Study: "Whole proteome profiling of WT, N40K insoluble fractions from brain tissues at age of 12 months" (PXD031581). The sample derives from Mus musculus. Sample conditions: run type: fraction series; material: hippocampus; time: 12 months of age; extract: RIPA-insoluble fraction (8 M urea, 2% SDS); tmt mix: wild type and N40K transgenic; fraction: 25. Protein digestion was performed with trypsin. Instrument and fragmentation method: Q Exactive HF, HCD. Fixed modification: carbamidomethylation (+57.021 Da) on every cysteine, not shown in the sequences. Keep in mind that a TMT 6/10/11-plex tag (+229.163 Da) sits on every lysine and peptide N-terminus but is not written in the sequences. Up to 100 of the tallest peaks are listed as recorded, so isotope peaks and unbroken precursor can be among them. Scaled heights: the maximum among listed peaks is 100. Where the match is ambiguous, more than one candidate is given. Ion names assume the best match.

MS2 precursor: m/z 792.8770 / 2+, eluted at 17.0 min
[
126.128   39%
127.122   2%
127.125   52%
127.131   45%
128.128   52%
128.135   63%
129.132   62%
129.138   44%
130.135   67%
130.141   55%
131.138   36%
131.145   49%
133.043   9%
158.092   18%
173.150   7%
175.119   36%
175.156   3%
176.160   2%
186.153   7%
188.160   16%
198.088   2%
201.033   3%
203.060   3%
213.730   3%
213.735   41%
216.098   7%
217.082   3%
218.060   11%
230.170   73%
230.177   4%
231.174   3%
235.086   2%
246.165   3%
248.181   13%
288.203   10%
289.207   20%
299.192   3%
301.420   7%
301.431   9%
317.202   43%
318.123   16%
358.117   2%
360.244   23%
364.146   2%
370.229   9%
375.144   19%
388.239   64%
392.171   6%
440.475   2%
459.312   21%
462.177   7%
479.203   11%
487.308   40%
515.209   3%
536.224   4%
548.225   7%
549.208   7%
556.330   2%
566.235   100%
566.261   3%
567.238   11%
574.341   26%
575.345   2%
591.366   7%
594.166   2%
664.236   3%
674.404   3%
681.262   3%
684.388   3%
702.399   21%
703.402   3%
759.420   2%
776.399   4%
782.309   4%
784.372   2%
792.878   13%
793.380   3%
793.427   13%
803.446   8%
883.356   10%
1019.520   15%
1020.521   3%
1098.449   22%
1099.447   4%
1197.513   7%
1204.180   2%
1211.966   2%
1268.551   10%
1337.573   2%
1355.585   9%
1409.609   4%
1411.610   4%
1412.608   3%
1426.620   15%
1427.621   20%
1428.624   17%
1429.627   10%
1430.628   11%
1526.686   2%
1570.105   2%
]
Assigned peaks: 126.128 -> reporter ion; 127.122 -> reporter ion; 127.125 -> reporter ion; 127.131 -> reporter ion; 128.128 -> reporter ion; 128.135 -> reporter ion; 129.132 -> reporter ion; 129.138 -> reporter ion; 130.135 -> reporter ion; 130.141 -> reporter ion; 131.138 -> reporter ion; 131.145 -> reporter ion; 133.043 -> C(cam) immonium; 158.092 -> y1-NH3; 175.119 -> y1; 198.088 -> int. SQ-H2O; 216.098 -> int. SQ; 217.082 -> int. TD; 218.060 -> int. GC; 230.170 -> intact tag; 231.174 -> intact tag M+1; 289.207 -> a1; 317.202 -> b1; 318.123 -> y2-NH3; 360.244 -> a2; 370.229 -> b2-H2O; 375.144 -> y3-NH3; 388.239 -> b2; 392.171 -> y3; 459.312 -> a3; 462.177 -> y4-NH3; 479.203 -> y4; 487.308 -> b3; 548.225 -> y5-H2O; 549.208 -> y5-NH3; 556.330 -> b4-H2O; 566.235 -> y5; 567.238 -> y5 M+1; 574.341 -> b4; 575.345 -> b4 M+1; 664.236 -> y6-NH3; 674.404 -> a5; 681.262 -> y6; 684.388 -> b5-H2O; 702.399 -> b5; 703.402 -> b5 M+1; 782.309 -> y7; 784.372 -> prec-NH3++; 792.878 -> prec++; 793.380 -> prec++ M+1; 803.446 -> b6; 883.356 -> y8; 1019.520 -> b8; 1020.521 -> b8 M+1; 1098.449 -> y10; 1099.447 -> y10 M+1; 1197.513 -> y11; 1268.551 -> y12
Peptide: SAVSQTTDSSGCR, 99%
Precursor mass error: -1.1 ppm | Explained intensity: 82% | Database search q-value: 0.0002 | Species: Mus musculus